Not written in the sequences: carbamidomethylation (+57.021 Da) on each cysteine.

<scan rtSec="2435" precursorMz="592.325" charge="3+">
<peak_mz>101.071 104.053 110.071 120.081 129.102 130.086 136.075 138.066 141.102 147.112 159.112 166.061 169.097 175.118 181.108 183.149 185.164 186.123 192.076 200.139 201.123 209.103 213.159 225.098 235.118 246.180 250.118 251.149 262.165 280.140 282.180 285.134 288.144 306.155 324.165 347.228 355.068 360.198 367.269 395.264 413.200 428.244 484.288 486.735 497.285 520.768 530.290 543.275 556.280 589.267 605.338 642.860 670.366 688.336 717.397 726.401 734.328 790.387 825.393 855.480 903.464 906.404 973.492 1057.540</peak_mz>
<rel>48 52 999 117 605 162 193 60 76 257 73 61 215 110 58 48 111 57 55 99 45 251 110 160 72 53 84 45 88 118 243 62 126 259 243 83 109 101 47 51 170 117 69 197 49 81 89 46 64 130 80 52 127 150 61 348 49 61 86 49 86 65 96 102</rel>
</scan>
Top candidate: VSHPALLSDGKWHTVK
Estimated confidence: very high, 99%
Competing matches: n/a
Intensity explained: 56%
Protein match: Laminin subunit alpha-1 (LAMA1, P25391)
Residues: 2786-2801
Protein's organism: Homo sapiens
Neutral mass: 1773.953 Da
Labelled peaks: 147.112 y1, 246.180 y2, 347.228 y3, 484.288 y4, 670.366 y5, 855.480 y7, 428.244 y7++, 1057.540 y9, 726.401 y13++, 530.290 y14+++, 324.165 b3, 605.338 b6, 129.102 y1-H2O, 130.086 y1-NH3, 717.397 y13-H2O++, 169.097 b2-H2O, 306.155 b3-H2O, 159.112 a2, 186.123 internal-GK, 201.123 internal-LS, 225.098 internal-SH, 235.118 internal-HP, 282.180 internal-PAL, 395.264 internal-PALL, 110.071 immonium H

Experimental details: Sample from Homo sapiens. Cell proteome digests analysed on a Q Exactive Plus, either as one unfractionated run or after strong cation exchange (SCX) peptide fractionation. The sample: method: strong cation exchange fractionation; extract: strong cation exchange peptide fraction; fraction: SCX fraction X. Peptides were produced with trypsin as the protease. The technique used to fragment the peptides was HCD.